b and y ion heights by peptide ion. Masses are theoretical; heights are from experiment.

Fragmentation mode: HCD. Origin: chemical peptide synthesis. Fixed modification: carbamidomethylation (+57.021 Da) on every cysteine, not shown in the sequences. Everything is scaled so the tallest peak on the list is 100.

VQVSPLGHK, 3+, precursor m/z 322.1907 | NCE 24
147.113 [13.1] <y1>
228.134 [51.7] <b2>
276.169 [93.2] <y5++>
284.172 [13.2] <y2>
319.685 [49.3] <y6++>
327.203 [18.6] <b3>
341.193 [89.7] <y3>
369.219 [20.6] <y7++>
414.235 [41.5] <b4>
433.248 [8.6] <y8++>
454.277 [35.7] <y4>
511.287 [13.7] <b5>
551.330 [100.0] <y5>
638.362 [69.4] <y6>
737.430 [4.2] <y7>

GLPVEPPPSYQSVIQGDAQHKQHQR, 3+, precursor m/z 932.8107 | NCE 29
175.119 [7.8] <y1>
268.166 [5.8] <b3>
303.178 [2.7] <y2>
367.234 [5.5] <b4>
440.236 [5.1] <y3>
496.277 [9.8] <b5>
516.776 [4.0] <y8++>
568.295 [5.9] <y4>
696.390 [3.4] <y5>
723.371 [3.5] <y12++>
816.422 [3.1] <y14++>
833.449 [3.2] <y6>
880.451 [3.4] <y15++>
1005.499 [3.7] <y17++>
1032.545 [9.6] <y8>
1054.025 [20.3] <y18++>
1102.551 [29.1] <y19++>
1147.572 [2.7] <y9>
1151.078 [100.0] <y20++>
1204.593 [6.2] <y10>
1215.599 [9.5] <y21++>
1332.652 [3.2] <y11>
1445.736 [5.2] <y12>

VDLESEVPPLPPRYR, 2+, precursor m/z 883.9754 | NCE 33
175.119 [10.6] <y1>
215.103 [2.9] <b2>
328.187 [4.9] <b3>
338.182 [2.0] <y2>
457.229 [5.4] <b4>
498.293 [38.6] <y8++>
544.261 [2.9] <b5>
547.827 [12.7] <y9++>
655.864 [21.0] <y11++>
673.304 [9.2] <b6>
688.389 [13.9] <y5>
720.386 [2.8] <y12++>
772.372 [3.2] <b7>
776.928 [100.0] <y13++>
834.441 [4.3] <y14++>
898.526 [5.8] <y7>
995.578 [35.4] <y8>
1094.647 [3.1] <y9>
1592.832 [2.1] <b14>

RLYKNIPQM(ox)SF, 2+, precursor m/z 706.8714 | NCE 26
166.086 [1.7] <y1>
253.118 [4.0] <y2>
270.192 [2.1] <b2>
400.154 [14.1] <y3>
433.256 [5.5] <b3>
443.269 [0.9] <b7++>
507.298 [6.2] <b8++>
528.212 [2.6] <y4>
561.351 [8.2] <b4>
580.816 [29.7] <b9++>
624.332 [28.6] <b10++>
625.265 [94.8] <y5>
738.349 [7.8] <y6>
788.478 [100.0] <b6>
852.392 [2.1] <y7>
885.531 [5.6] <b7>
980.487 [1.8] <y8>
1013.589 [13.7] <b8>
1143.550 [1.0] <y9>
1160.625 [2.1] <b9>

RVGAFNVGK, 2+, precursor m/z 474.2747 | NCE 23
147.113 [40.3] <y1>
204.134 [99.0] <y2>
256.177 [2.4] <b2>
266.156 [1.4] <b5++>
303.203 [25.2] <y3>
323.177 [13.1] <b6++>
372.711 [9.8] <b7++>
384.235 [9.6] <b4>
401.222 [6.1] <b8++>
417.246 [6.9] <y4>
531.304 [20.5] <b5>
564.314 [2.6] <y5>
645.347 [94.1] <b6>
692.373 [3.6] <y7>
744.415 [100.0] <b7>
791.441 [7.7] <y8>
801.437 [76.2] <b8>

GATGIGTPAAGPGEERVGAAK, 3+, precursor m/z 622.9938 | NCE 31
129.066 [2.9] <b2>
145.097 [0.3] <y3++>
147.113 [3.7] <y1>
218.150 [2.0] <y2>
230.114 [5.9] <b3>
287.135 [12.4] <b4>
289.187 [0.4] <y3>
301.193 [1.3] <y6++>
346.208 [1.3] <y4>
365.714 [0.6] <y7++>
400.219 [6.1] <b5>
430.235 [1.4] <y8++>
445.277 [0.9] <y5>
457.241 [1.2] <b6>
507.272 [5.4] <y10++>
535.783 [9.7] <y11++>
558.288 [1.3] <b7>
571.302 [10.9] <y12++>
601.378 [1.2] <y6>
606.820 [5.0] <y13++>
655.341 [100.0] <b8>
655.347 [100.0] <y14++>
705.870 [11.9] <y15++>
726.378 [4.9] <b9>
730.421 [3.2] <y7>
734.381 [53.1] <y16++>
761.386 [0.5] <b17++>
790.923 [7.2] <y17++>
819.434 [11.2] <y18++>
859.463 [0.6] <y8>
860.934 [1.5] <b20++>
869.958 [2.1] <y19++>
916.485 [1.6] <y9>
1013.537 [9.6] <y10>
1070.559 [11.8] <y11>
1141.596 [6.2] <y12>
1212.633 [1.9] <y13>
1309.686 [3.9] <y14>

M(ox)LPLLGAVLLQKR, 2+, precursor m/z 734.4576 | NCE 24
175.119 [2.9] <y1>
261.127 [13.5] <b2>
303.214 [1.8] <y2>
358.180 [2.3] <b3>
431.272 [3.1] <y3>
471.264 [8.2] <b4>
499.329 [1.9] <y9++>
544.357 [3.3] <y4>
555.872 [0.4] <y10++>
584.348 [11.5] <b5>
604.398 [100.0] <y11++>
641.369 [2.0] <b6>
657.441 [5.3] <y5>
660.940 [1.2] <y12++>
712.406 [2.0] <b7>
756.509 [4.3] <y6>
811.475 [2.3] <b8>
827.546 [4.1] <y7>
884.568 [27.2] <y8>
924.559 [1.2] <b9>
997.652 [8.6] <y9>
1037.643 [1.0] <b10>
1110.736 [1.8] <y10>
1165.701 [0.4] <b11>
1207.788 [25.8] <y11>
1293.796 [0.3] <b12>
1320.873 [0.4] <y12>

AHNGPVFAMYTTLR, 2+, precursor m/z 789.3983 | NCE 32
175.119 [9.1] <y1>
209.103 [100.0] <b2>
288.203 [2.1] <y2>
323.146 [21.4] <b3>
380.168 [10.1] <b4>
389.251 [2.7] <y3>
490.298 [3.9] <y4>
576.289 [3.5] <b6>
599.818 [1.3] <y10++>
628.329 [0.6] <y11++>
653.362 [7.1] <y5>
685.350 [0.6] <y12++>
723.357 [3.2] <b7>
753.880 [15.5] <y13++>
784.402 [11.2] <y6>
794.394 [2.0] <b8>
855.439 [22.3] <y7>
925.435 [1.5] <b9>
1002.508 [25.4] <y8>
1088.498 [0.8] <b10>
1101.576 [5.3] <y9>
1198.629 [32.7] <y10>
1255.650 [55.8] <y11>
1369.693 [81.6] <y12>

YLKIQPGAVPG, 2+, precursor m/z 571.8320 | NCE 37
173.092 [100.0] <y2>
272.160 [2.1] <y3>
277.155 [2.6] <b2>
372.226 [0.8] <b6++>
400.737 [1.4] <b7++>
497.272 [0.9] <y6>
518.334 [5.7] <b4>
534.316 [0.2] <b10++>
646.392 [5.7] <b5>
743.445 [1.4] <b6>
800.466 [2.0] <b7>
866.509 [0.3] <y9>
871.504 [5.9] <b8>
970.572 [3.5] <b9>

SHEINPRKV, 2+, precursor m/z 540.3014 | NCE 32
225.098 [89.0] <b2>
354.141 [42.5] <b3>
467.225 [7.8] <b4>
496.785 [29.8] <y8++>
499.335 [19.3] <y4>
581.268 [4.2] <b5>
613.378 [27.3] <y5>
726.462 [48.6] <y6>
855.505 [100.0] <y7>

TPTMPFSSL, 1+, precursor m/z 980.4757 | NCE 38
132.102 [4.3] <y1>
199.108 [100.0] <b2>
219.134 [22.5] <y2>
300.155 [67.1] <b3>
306.166 [8.3] <y3>
431.196 [11.3] <b4>
453.234 [4.7] <y4>
550.287 [38.2] <y5>
681.328 [5.8] <y6>

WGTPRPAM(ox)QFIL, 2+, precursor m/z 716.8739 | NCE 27
244.108 [9.1] <b2>
245.186 [24.6] <y2>
345.156 [18.3] <b3>
457.221 [6.7] <b8++>
521.250 [44.9] <b9++>
544.800 [3.5] <y9++>
594.785 [100.0] <b10++>
598.310 [10.5] <b5>
651.327 [27.7] <b11++>
766.399 [7.1] <b7>
913.435 [18.1] <b8>
1041.493 [30.2] <b9>
1088.592 [13.0] <y9>
1188.562 [59.6] <b10>
1246.661 [5.4] <y11>
1301.646 [3.1] <b11>